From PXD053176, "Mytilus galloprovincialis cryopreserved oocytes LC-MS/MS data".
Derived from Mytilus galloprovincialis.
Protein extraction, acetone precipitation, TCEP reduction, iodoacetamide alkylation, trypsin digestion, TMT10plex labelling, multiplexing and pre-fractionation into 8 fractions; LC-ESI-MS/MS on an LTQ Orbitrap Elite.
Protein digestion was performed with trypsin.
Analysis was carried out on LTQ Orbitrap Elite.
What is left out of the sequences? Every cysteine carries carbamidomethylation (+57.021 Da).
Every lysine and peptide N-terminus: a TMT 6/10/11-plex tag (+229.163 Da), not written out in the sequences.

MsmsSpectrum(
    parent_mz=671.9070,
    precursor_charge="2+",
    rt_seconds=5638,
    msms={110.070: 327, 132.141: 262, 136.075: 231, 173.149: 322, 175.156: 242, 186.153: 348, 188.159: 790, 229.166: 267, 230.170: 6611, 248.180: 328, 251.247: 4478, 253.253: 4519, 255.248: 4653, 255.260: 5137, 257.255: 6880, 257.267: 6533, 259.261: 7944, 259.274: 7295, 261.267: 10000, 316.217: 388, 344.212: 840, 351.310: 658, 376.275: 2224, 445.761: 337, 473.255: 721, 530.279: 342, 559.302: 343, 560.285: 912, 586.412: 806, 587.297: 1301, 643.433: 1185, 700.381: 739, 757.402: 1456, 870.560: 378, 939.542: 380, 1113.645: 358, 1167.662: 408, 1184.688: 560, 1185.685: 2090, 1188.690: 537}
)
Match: NEGGLGPIK
Assignment confidence: 0.90
PTMs: only the fixed ones
Bonds covered: 7 of 8
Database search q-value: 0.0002
Order taken from the database: P7-I8
Explained peaks:
230.170	cleaved tag
376.275	y1+
757.402	b6+
587.297	b4+
643.433	y4+
344.212	b1+
586.412	y3+
700.381	b5+
473.255	b2+
316.217	a1+
870.560	y7+
559.302	a4+
530.279	b3+